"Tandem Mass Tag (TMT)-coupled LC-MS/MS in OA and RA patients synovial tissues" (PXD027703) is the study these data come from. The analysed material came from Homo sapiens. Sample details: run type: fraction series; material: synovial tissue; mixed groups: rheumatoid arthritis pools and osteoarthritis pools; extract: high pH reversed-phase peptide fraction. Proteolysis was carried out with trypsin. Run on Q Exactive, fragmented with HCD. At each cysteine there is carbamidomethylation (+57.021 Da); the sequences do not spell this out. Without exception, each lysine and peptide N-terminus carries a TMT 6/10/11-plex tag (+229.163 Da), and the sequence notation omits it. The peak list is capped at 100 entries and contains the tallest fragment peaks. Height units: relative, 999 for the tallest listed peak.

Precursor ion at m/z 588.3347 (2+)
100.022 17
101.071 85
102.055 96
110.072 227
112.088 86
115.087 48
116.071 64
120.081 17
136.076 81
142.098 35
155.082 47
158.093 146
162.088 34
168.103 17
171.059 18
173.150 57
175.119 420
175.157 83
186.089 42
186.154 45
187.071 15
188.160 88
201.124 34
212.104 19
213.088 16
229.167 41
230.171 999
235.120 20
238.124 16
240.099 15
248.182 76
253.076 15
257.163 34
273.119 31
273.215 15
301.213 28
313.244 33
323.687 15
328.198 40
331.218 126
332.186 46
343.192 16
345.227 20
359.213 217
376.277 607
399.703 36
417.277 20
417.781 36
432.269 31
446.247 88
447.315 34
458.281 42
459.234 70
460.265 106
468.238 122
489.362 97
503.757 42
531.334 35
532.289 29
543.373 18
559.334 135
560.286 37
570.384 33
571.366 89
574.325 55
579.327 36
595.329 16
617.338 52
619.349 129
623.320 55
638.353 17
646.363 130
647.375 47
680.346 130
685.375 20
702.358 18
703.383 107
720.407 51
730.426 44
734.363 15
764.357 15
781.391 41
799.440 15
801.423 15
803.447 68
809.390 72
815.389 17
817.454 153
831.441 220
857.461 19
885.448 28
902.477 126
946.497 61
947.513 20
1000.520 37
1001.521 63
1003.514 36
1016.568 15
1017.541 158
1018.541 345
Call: ESLSGQAVR (99%)
PTMs: only the fixed ones
Mass error: +3.4 ppm
Bonds covered: 8 of 8
Stretches of unproven order: none
What each peak is: immonium Q 101.071 | immonium E 102.055 | immonium R-NH3 112.088 | y1-NH3 158.093 | y1 175.119 | cleaved tag 230.171 | y2-NH3 257.163 | int SGQ 273.119 | y3-NH3 328.198 | a1 331.218 | y3 345.227 | b1 359.213 | b2 446.247 | a3 531.334 | b3 559.334 | parent-H2O^2+ 579.327 | y6 617.338 | b4 646.363 | b5-H2O 685.375 | b5 703.383 | y7 730.426 | y8-H2O 799.440 | a6 803.447 | y8 817.454 | b6 831.441 | b7-NH3 885.448 | b7 902.477